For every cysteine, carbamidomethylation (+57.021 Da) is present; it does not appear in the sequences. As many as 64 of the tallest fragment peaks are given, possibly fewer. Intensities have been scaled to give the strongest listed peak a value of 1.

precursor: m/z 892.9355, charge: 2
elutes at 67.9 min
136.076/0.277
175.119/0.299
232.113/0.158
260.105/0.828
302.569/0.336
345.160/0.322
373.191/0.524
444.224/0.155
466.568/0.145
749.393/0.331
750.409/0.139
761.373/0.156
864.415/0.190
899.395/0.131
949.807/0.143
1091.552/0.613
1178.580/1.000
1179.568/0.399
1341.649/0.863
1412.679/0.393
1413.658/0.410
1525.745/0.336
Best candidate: VCLAYSGGLDTSCILR
How sure: near certain, 99%
Calculated monoisotopic mass: 1783.8597 Da; Intensity explained: 77%; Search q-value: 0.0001; Protein match: Argininosuccinate synthase (ASPBRDRAFT_46323, A0A1L9UBH9); Species: Aspergillus brasiliensis; Precursor neutral mass: 1783.856 Da; Residues the ladder does not order: V1-C2, G7-L9, T11-L15
Fragment annotation:
ion	m/z
y1	175.119
y6	749.393
y7	864.415
y10	1091.552
y11	1178.580
y12	1341.649
y13	1412.679
y14	1525.745
b2	260.105
b3	373.191
b4	444.224
a2	232.113
int CLA	345.160
Imm-Y	136.076

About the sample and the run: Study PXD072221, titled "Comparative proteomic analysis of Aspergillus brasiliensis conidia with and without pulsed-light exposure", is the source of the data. The sample analysed here came from Aspergillus brasiliensis CBS 101740. Recorded for this sample: strain: CBS 101740; material: conidia; treatment: untreated control; dose: 0 J/cm2. Cleaved with trypsin. What were the spectra measured on? Q Exactive HF.